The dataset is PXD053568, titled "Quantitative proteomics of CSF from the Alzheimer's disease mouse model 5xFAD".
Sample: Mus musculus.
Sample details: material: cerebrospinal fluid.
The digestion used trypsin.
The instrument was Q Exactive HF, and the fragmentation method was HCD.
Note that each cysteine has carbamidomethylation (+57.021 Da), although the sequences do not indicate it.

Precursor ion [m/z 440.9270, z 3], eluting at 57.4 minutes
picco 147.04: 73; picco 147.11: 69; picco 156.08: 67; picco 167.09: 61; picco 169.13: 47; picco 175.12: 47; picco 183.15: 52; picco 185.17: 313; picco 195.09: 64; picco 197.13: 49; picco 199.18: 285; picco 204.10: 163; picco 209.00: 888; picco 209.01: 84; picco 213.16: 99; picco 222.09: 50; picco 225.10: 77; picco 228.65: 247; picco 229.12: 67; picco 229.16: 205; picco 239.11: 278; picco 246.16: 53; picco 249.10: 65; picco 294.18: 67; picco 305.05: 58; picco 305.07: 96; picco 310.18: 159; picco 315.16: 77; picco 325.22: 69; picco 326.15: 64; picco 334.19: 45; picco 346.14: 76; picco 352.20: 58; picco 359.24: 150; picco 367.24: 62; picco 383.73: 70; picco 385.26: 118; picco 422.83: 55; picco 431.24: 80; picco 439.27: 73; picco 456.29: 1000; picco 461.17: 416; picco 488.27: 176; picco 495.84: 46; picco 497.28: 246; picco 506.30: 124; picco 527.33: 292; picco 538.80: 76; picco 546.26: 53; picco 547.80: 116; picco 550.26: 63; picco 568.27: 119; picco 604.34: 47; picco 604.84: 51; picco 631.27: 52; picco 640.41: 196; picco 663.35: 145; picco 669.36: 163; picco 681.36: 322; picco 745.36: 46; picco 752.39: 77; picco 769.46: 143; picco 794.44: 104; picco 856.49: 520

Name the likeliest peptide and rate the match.
ILTHSELAPLRA (almost certain, 99%)

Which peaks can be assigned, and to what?
199.18 → a2
225.10 → internal HS
228.65 → y4^2+
239.11 → internal TH
246.16 → y2
326.15 → internal THS
334.19 → internal LTH-H2O
352.20 → internal LTH
359.24 → y3
367.24 → internal PLR
439.27 → y4-NH3
456.29 → y4
488.27 → y9-H2O^2+
497.28 → y9^2+
527.33 → y5
538.80 → y10-H2O^2+
547.80 → y10^2+
604.34 → y11^2+
604.84 → y11^2+ iso1
640.41 → y6
663.35 → b6-H2O
681.36 → b6
769.46 → y7
794.44 → b7
856.49 → y8

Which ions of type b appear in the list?
b6 and b7.